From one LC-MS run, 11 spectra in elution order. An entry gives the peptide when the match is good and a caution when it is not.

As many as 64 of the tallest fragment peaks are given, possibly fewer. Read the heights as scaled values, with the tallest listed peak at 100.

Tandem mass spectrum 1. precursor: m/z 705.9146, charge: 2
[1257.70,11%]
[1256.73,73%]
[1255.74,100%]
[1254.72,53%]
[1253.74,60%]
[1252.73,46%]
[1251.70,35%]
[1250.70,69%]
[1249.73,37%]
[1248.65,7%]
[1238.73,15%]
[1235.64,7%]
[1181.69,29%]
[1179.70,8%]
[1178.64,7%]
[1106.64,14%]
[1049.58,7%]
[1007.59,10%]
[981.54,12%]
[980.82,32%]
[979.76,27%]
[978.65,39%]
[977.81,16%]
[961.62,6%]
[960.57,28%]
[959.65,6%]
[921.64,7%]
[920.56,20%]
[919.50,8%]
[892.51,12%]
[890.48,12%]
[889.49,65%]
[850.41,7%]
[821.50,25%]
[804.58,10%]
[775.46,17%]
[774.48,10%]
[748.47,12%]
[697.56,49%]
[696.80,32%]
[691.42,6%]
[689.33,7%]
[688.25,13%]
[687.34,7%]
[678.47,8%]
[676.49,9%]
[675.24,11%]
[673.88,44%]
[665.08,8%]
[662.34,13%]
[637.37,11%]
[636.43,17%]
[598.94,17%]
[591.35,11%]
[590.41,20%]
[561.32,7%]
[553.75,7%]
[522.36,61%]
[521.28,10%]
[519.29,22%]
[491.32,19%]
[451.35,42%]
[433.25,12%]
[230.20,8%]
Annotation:
451.35,y1
522.36,y2
637.37,y3
850.41,y5
978.65,y7
433.25,b1
561.32,b3
774.48,b5
889.49,b6
960.57,b7
696.80,parent-H2O²⁺
890.48,b6 M+1
979.76,y7 M+1
Plausible peptides:
#1 (tmtpro)-QGANVN(deam)AK(tmtpro) (55%)
#2 (tmtpro)-QGAN(deam)VNAK(tmtpro) (35%)
These differ only in where the modification sits.
Protein's organism: Homo sapiens; Neutral mass: 1409.815 Da

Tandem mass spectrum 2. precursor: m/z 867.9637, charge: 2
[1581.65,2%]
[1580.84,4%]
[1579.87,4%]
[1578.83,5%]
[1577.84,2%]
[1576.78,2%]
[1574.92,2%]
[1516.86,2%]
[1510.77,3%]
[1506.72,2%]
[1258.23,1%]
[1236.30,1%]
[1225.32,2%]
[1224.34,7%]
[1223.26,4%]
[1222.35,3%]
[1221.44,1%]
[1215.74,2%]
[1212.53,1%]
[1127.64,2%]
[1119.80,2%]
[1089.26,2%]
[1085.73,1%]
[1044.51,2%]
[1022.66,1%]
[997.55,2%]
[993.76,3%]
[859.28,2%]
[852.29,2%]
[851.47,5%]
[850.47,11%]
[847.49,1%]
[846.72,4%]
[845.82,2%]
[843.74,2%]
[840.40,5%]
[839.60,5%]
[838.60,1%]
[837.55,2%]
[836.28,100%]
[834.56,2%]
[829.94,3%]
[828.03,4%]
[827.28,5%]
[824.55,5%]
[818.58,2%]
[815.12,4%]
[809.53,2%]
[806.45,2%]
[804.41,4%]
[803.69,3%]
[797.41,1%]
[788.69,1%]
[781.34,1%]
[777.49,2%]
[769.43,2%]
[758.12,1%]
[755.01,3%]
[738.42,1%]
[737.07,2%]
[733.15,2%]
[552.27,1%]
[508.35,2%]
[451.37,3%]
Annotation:
451.37,y1
839.60,y5
997.55,b7
508.35,a3
Plausible peptides:
#1 (tmtpro)-GSSNM(ox)VTGETK(tmtpro) (65%)
Neutral mass: 1733.913 Da

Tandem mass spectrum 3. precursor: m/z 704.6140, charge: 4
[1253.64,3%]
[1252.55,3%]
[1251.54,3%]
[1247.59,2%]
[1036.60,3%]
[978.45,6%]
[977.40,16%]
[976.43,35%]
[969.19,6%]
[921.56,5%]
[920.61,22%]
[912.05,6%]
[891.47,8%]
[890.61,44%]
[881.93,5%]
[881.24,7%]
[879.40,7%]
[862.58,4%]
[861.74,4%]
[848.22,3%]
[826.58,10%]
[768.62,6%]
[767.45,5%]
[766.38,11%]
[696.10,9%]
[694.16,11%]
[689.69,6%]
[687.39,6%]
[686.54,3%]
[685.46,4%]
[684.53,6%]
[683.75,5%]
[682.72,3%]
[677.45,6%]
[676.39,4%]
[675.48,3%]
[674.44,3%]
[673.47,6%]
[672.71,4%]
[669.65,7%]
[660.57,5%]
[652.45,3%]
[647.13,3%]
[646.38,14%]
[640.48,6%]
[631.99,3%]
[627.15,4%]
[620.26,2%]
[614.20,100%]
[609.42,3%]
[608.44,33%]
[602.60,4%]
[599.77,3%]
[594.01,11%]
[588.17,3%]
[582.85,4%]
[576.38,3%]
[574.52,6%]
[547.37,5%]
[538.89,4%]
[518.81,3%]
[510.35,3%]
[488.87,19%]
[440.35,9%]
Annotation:
620.26,y5
879.40,y8
440.35,y8²⁺
976.43,y9
488.87,y9²⁺
826.58,y12²⁺
890.61,y14²⁺
594.01,y14³⁺
652.45,b3
1036.60,b6
920.61,b11²⁺
614.20,b11³⁺
646.38,y15³⁺ or b12³⁺
696.10,y10-H2O²⁺ or b10-NH3²⁺
977.40,y9 M+1
Plausible peptides:
#1 (tmtpro)-MSEN(deam)LRGADQK(tmtpro)PTSADC(cam)AVR (45%)
#2 (tmtpro)-MSENLR(cit)GADQK(tmtpro)PTSADC(cam)AVR (45%)
These differ only in where the modification sits.
Protein's organism: Homo sapiens; Neutral mass: 2814.427 Da

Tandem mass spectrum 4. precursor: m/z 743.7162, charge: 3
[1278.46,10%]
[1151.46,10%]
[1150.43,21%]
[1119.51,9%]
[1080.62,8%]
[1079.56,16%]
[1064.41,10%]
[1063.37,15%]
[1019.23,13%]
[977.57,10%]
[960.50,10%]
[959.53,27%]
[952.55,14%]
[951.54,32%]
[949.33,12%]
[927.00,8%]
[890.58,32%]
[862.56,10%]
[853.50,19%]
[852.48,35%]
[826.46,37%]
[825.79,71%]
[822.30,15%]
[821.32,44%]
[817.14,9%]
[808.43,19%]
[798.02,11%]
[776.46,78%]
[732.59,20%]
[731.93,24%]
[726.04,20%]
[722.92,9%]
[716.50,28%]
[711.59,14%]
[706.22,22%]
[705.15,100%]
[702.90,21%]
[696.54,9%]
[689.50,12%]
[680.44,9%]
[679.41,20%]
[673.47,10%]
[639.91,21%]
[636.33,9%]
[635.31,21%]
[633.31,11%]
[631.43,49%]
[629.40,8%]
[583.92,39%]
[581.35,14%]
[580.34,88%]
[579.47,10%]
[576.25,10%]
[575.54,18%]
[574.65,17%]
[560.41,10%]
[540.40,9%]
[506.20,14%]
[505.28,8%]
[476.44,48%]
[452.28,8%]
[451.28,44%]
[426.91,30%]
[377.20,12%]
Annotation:
377.20,y3
506.20,y4
635.31,y5
821.32,y7
949.33,y8
1063.37,y9
1150.43,y10
1278.46,y11
639.91,y11²⁺
689.50,y12²⁺
852.48,b5
426.91,b5²⁺
951.54,b6
476.44,b6²⁺
1079.56,b7
583.92,b8²⁺
705.15,b10²⁺
798.02,b12²⁺
862.56,b13²⁺
927.00,b14²⁺
977.57,b15²⁺
636.33,y5 M+1
822.30,y7 M+1
853.50,b5 M+1
952.55,b6 M+1
1064.41,y9 M+1
1080.62,b7 M+1
1151.46,y10 M+1
Plausible peptides:
#1 (tmtpro)-SVTIFVQSNQGEEETTR (99%)
Formula: C88[13C]7H154N24[15N]2O35; Precursor mass error: +1.0 ppm; Intensity explained: 43%; Bonds covered: 10 of 16; Protein's organism: Homo sapiens; Neutral mass: 2228.127 Da

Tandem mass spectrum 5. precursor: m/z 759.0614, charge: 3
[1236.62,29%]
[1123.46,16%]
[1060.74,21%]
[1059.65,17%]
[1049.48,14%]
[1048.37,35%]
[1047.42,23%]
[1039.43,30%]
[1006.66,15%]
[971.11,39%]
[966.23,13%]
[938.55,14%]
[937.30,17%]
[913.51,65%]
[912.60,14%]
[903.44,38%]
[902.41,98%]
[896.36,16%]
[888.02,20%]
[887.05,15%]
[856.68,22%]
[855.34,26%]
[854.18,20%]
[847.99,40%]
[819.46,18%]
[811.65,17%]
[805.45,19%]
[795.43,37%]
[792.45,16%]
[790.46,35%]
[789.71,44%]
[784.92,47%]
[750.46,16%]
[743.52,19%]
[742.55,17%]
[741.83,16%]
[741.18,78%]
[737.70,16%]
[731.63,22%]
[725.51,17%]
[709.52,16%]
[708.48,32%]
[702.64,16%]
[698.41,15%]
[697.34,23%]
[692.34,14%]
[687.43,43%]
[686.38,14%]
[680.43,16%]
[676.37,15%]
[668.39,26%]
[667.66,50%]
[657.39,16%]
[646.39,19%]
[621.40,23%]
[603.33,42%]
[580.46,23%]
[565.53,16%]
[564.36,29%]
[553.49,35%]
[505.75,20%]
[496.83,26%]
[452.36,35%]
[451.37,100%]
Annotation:
676.37,y5
805.45,y6
902.41,y7
1039.43,y8
741.18,y12²⁺
847.99,y14²⁺
912.60,y15²⁺
680.43,b3
795.43,b4
1236.62,b8
687.43,b9²⁺
971.11,b14²⁺
903.44,y7 M+1
Plausible peptides:
#1 (tmtpro)-FEVN(deam)NTILHPEIVEC(cam)R (95%)
Formula: C94[13C]7H160N24[15N]2O31S; Precursor mass error: -0.7 ppm; Intensity explained: 28%; Bonds covered: 9 of 15; Protein's organism: Homo sapiens; Neutral mass: 2274.162 Da

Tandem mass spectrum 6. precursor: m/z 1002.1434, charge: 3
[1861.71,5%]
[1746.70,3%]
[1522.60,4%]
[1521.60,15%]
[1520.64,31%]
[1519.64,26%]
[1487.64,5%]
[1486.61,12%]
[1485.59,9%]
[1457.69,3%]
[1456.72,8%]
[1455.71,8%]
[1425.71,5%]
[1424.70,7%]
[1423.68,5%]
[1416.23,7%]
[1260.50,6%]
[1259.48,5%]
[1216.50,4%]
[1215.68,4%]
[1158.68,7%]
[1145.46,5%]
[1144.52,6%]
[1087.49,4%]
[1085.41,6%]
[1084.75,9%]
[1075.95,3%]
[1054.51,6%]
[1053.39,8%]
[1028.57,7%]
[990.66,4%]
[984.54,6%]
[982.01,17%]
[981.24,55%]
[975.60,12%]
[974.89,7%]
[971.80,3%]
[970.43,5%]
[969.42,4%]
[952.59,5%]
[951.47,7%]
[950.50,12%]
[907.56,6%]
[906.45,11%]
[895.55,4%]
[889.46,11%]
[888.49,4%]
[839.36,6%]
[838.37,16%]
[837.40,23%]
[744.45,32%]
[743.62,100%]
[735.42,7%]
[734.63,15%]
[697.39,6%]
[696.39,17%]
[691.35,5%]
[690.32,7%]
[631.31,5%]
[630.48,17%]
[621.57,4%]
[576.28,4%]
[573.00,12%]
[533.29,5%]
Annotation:
576.28,y4
690.32,y5
837.40,y6
950.50,y7
1087.49,y8
1144.52,y9
573.00,y9²⁺
1259.48,y10
630.48,y10²⁺
1485.59,y12
743.62,y12²⁺
533.29,b2
696.39,b3
906.45,b5
1053.39,b6
1519.64,b10
1084.75,b16²⁺
888.49,b5-H2O
889.46,b5-NH3
734.63,y12-H2O²⁺ or y12-NH3²⁺
697.39,b3 M+1
838.37,y6 M+1
907.56,b5 M+1
951.47,y7 M+1
1054.51,b6 M+1
1145.46,y9 M+1
Plausible peptides:
#1 (tmtpro)-VEYPIM(ox)YSTDPEN(deam)GHIFNC(cam)IQR (95%)
Formula: C126[13C]7H199N31[15N]2O42S2; Precursor mass error: +0.5 ppm; Intensity explained: 51%; Bonds covered: 12 of 21; Protein's organism: Homo sapiens; Neutral mass: 3003.408 Da

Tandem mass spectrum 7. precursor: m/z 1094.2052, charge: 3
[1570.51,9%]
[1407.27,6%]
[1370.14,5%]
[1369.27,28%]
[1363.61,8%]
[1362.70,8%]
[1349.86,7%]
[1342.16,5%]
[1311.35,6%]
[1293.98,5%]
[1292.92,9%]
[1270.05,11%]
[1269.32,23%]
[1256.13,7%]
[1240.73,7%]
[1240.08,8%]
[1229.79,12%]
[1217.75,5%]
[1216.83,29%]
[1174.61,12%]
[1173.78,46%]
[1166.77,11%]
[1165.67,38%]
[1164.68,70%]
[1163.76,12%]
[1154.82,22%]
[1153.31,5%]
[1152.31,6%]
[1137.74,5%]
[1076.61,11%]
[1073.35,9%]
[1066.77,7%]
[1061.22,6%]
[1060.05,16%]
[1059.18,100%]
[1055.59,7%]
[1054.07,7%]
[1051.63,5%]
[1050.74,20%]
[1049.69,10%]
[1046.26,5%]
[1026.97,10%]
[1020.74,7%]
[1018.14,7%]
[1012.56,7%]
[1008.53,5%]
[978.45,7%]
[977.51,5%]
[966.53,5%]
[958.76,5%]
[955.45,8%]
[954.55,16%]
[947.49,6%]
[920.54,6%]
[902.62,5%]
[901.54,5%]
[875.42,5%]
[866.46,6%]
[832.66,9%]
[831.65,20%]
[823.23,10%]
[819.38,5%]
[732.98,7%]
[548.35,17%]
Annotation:
548.35,y2
920.54,y5
977.51,y6
1163.76,y8
1349.86,y10
732.98,y11²⁺
1059.18,y17²⁺
1229.79,y20²⁺
1311.35,y21²⁺
954.55,b5
1164.68,b7
966.53,b14²⁺
1050.74,b16-H2O²⁺ or y17-NH3²⁺
955.45,b5 M+1
1165.67,b7 M+1
Plausible peptides:
#1 (tmtpro)-LLEYMPLPPEEAEN(deam)GEN(deam)AGNEEPK(tmtpro) (65%)
#2 (tmtpro)-LLEYMPLPPEEAEN(deam)GENAGN(deam)EEPK(tmtpro) (30%)
These differ only in where the modification sits.
Protein's organism: Homo sapiens; Neutral mass: 3279.594 Da

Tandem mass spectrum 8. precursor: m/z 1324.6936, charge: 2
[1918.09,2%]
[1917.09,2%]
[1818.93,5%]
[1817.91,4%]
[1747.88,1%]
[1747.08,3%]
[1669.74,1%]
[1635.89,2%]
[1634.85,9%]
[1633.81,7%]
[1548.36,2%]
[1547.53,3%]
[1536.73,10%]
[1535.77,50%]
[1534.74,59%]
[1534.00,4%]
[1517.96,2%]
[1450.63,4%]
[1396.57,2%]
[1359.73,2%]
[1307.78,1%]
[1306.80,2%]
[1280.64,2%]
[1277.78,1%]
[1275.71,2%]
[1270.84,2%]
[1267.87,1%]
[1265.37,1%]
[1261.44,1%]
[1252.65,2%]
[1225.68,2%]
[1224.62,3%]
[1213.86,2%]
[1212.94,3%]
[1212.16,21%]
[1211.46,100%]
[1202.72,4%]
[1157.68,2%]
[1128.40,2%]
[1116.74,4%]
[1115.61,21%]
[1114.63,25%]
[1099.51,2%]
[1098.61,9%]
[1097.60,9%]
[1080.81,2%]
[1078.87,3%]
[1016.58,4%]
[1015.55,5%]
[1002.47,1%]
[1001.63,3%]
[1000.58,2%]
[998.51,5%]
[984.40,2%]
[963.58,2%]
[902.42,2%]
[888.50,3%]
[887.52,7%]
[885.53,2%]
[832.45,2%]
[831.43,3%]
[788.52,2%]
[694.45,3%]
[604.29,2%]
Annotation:
694.45,y3
1534.74,y10
1633.81,y11
1817.91,y13
1211.46,y18²⁺
831.43,b7
902.42,b8
1015.55,b9
1114.63,b10
998.51,b9-NH3
1097.60,b10-NH3
1450.63,b13-H2O
1016.58,b9 M+1
1115.61,b10 M+1
1535.77,y10 M+1
1634.85,y11 M+1
1818.93,y13 M+1
Plausible peptides:
#1 NIPPYFVALVPQEEELDDQK(tmtpro) (90%)
Formula: C115[13C]7H187N25[15N]2O38; Precursor mass error: +0.8 ppm; Intensity explained: 69%; Bonds covered: 6 of 19; Protein's organism: Homo sapiens; Neutral mass: 2647.373 Da

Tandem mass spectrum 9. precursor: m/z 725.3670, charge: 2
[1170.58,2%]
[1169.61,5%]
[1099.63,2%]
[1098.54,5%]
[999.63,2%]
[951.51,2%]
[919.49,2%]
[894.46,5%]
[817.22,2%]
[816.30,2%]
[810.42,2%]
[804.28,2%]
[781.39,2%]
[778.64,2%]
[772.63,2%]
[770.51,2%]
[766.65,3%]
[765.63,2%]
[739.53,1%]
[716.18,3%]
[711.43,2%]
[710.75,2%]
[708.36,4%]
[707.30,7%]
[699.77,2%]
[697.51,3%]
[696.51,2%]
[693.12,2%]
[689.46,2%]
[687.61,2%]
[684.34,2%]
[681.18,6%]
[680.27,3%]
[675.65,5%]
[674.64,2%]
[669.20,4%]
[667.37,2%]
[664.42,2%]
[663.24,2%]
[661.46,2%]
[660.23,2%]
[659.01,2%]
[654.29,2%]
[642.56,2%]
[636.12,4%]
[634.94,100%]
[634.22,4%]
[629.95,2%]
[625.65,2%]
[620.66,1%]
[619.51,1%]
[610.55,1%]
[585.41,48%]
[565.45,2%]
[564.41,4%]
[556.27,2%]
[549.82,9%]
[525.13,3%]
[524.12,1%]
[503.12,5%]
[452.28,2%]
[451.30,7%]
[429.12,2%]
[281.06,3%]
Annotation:
281.06,y2
556.27,y5
770.51,y7
680.27,b3
894.46,b5
1098.54,b7
549.82,b7²⁺
1169.61,b8
1099.63,b7 M+1
1170.58,b8 M+1
Plausible peptides:
#1 (tmtpro)-DMETIGFAVY (90%)
Formula: C60[13C]7H101N11[15N]2O20S; Precursor mass error: +0.9 ppm; Intensity explained: 12%; Bonds covered: 4 of 9; Protein's organism: Homo sapiens; Neutral mass: 1448.719 Da

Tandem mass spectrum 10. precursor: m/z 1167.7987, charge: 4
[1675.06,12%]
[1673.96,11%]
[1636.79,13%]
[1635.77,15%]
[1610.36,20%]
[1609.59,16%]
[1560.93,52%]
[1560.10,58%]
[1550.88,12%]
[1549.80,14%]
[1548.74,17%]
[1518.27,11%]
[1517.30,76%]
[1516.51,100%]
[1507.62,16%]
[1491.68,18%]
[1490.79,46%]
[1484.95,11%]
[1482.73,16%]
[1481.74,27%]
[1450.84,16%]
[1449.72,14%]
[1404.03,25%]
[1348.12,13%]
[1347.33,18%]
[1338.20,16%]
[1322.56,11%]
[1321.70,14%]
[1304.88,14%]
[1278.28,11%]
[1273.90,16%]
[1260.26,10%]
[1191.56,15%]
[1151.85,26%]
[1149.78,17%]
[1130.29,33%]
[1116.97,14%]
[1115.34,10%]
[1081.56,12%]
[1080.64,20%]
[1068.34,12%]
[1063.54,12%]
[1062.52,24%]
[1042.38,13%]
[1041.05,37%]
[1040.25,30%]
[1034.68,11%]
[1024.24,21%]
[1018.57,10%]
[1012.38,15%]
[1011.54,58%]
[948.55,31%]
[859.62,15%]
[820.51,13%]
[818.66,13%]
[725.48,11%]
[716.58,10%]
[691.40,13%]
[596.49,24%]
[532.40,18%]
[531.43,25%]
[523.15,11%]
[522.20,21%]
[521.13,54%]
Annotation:
1011.54,y8
1149.78,y19²⁺
1273.90,y21²⁺
1347.33,y22²⁺
1516.51,y25²⁺
1560.10,y26²⁺
1040.25,y26³⁺
1609.59,y27²⁺
1673.96,y28²⁺
531.43,b2
691.40,b3
820.51,b4
948.55,b5
1062.52,b6
1191.56,b7
1449.72,b9
1548.74,b10
1635.77,b11
1481.74,y12-H2O
1012.38,y8 M+1
1063.54,b6 M+1
1549.80,b10 M+1
1636.79,b11 M+1
Plausible peptides:
#1 (tmtpro)-LLC(cam)EQNEEEVSPQLFTFHEAVSQM(ox)VEMEEQVVEDHR picked at isotope +2 (45%)
#2 (tmtpro)-LLC(cam)EQNEEEVSPQLFTFHEAVSQMVEM(ox)EEQVVEDHR picked at isotope +2 (25%)
#3 (tmtpro)-LLC(cam)EQNEEEVSPQLFTFHEAVSQ(deam)M(ox)VEMEEQVVEDHR picked at isotope +1 (10%)
#4 (tmtpro)-LLC(cam)EQNEEEVSPQLFTFHEAVSQM(ox)VEMEEQ(deam)VVEDHR picked at isotope +1 (5%)
Protein's organism: Homo sapiens; Neutral mass: 4667.166 Da (M+2 peak)

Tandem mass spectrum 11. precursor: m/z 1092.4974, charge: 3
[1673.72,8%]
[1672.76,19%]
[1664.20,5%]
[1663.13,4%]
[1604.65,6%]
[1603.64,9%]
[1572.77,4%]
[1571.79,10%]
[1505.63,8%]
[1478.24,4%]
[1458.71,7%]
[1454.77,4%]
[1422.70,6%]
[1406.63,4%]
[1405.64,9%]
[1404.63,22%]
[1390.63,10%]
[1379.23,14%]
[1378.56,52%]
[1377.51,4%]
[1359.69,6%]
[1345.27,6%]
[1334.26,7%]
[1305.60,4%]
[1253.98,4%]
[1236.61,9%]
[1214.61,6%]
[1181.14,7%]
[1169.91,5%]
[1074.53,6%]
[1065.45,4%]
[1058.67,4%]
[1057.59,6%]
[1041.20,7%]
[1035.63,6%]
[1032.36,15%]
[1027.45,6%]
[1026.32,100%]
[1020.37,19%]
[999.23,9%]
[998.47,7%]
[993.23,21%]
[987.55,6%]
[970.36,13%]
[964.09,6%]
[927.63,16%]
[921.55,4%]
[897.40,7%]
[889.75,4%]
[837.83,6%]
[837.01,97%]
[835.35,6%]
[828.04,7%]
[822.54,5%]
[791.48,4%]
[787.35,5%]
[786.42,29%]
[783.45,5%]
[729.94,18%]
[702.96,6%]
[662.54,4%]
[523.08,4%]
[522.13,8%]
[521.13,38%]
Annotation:
897.40,y7
1359.69,y11
1603.64,y13
783.45,b4
998.47,b6
1214.61,b8
1458.71,b10
729.94,b10²⁺
1571.79,b11
786.42,b11²⁺
1672.76,b12
837.01,b12²⁺
1253.98,b19²⁺
1334.26,b20²⁺
1390.63,b21²⁺
1454.77,b22²⁺
828.04,b12-H2O²⁺
1181.14,b18-H2O²⁺
1572.77,b11 M+1
1604.65,y13 M+1
1673.72,b12 M+1
Plausible peptides:
#1 (tmtpro)-AMFESQSEDELTPFDM(ox)SIQC(cam)IQSVY (80%)
#2 (tmtpro)-AMFESQSEDELTP(ox)FDMSIQC(cam)IQSVY (5%)
These differ only in where the modification sits.
Protein's organism: Homo sapiens; Neutral mass: 3274.470 Da

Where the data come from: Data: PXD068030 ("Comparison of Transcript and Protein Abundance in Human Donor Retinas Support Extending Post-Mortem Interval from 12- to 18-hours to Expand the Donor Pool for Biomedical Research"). The material is from Homo sapiens. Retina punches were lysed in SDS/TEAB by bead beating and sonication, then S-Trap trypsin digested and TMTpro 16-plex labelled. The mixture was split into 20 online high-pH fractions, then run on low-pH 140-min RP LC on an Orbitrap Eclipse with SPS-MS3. The sample: material: retina (macular punch inferior to fovea); mixed in multiplex: post-mortem interval 12 h and 18 h, 7 donors; fraction: high pH fraction 22% acetonitrile. Proteolysis: trypsin. The spectra come from Orbitrap Eclipse, and fragmentation was by CID. Low-resolution MS/MS; allow 0.5 m/z on fragment masses.